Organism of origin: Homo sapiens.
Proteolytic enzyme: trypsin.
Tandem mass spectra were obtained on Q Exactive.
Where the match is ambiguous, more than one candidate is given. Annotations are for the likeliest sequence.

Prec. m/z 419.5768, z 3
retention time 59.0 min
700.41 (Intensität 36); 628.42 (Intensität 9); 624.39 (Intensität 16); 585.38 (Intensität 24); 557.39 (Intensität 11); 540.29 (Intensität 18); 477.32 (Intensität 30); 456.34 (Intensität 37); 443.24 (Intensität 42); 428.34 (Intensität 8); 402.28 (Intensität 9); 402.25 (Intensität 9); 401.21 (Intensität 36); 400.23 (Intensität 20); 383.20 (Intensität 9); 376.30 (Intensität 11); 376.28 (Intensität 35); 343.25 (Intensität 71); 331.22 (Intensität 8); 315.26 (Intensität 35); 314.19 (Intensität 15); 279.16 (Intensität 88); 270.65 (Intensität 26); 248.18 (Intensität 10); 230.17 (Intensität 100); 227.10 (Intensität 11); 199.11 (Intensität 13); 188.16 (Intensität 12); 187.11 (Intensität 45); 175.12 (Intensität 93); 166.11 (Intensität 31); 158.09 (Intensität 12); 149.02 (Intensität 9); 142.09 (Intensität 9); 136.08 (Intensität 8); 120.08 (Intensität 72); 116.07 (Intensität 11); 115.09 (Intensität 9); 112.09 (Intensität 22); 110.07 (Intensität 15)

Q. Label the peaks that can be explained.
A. 175.12 y1 +R, 331.22 y2 +R, 166.11 y2 2+, 279.16 y4 2+ +PE, 343.25 b1 +(tmt)-L, 456.34 b2 +L, 585.38 b3 +E, 700.41 b4 +D, 158.09 y1-NH3, 314.19 y2-NH3, 443.24 y3-NH3, 540.29 y4-NH3, 270.65 y4-NH3 2+, 315.26 a1, 428.34 a2, 557.39 a3, 199.11 int PE-CO, 227.10 int PE, 383.20 int PER, 112.09 imm R-NH3, 230.17 whole tag

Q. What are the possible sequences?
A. (tmt)-LLEDPERR
Confidence in the match: almost certain

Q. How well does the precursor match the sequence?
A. Error -0.1 ppm vs. calculated m/z 419.5769.

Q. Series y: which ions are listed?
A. y1, y2 and y4.